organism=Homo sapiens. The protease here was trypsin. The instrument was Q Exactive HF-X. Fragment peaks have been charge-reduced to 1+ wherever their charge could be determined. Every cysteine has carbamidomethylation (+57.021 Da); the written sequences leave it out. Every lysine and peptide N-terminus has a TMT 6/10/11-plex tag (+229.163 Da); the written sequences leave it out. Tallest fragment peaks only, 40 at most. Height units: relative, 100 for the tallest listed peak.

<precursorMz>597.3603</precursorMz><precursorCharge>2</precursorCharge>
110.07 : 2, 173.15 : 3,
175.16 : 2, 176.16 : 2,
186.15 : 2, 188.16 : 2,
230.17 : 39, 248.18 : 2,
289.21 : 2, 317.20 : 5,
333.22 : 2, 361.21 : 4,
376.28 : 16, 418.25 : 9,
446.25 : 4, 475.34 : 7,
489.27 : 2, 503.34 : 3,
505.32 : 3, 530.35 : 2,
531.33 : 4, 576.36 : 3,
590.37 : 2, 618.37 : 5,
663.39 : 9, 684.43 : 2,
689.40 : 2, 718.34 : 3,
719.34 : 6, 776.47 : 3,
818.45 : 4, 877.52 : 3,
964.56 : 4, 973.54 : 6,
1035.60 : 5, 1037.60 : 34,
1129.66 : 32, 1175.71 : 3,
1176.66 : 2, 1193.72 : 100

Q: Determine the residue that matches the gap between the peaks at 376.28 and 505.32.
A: The distance between the peaks is 129.04, which fits the residue mass of glutamate (E), 129.04.

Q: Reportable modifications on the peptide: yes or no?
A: No.

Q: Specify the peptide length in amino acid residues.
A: It contains 7 residues.

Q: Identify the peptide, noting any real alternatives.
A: STISAEK - 0.99

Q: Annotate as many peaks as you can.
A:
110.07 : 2 ?, 173.15 : 3 ?,
175.16 : 2 ?, 176.16 : 2 ?,
186.15 : 2 ?, 188.16 : 2 ?,
230.17 : 39 whole tag, 248.18 : 2 ?,
289.21 : 2 a1, 317.20 : 5 b1,
333.22 : 2 ?, 361.21 : 4 ?,
376.28 : 16 y1, 418.25 : 9 b2,
446.25 : 4 ?, 475.34 : 7 ?,
489.27 : 2 ?, 503.34 : 3 a3,
505.32 : 3 y2, 530.35 : 2 ?,
531.33 : 4 b3, 576.36 : 3 y3,
590.37 : 2 a4, 618.37 : 5 b4,
663.39 : 9 y4, 684.43 : 2 ?,
689.40 : 2 b5, 718.34 : 3 ?,
719.34 : 6 ?, 776.47 : 3 y5,
818.45 : 4 b6, 877.52 : 3 y6,
964.56 : 4 ?, 973.54 : 6 ?,
1035.60 : 5 ?, 1037.60 : 34 ?,
1129.66 : 32 ?, 1175.71 : 3 ?,
1176.66 : 2 ?, 1193.72 : 100 parent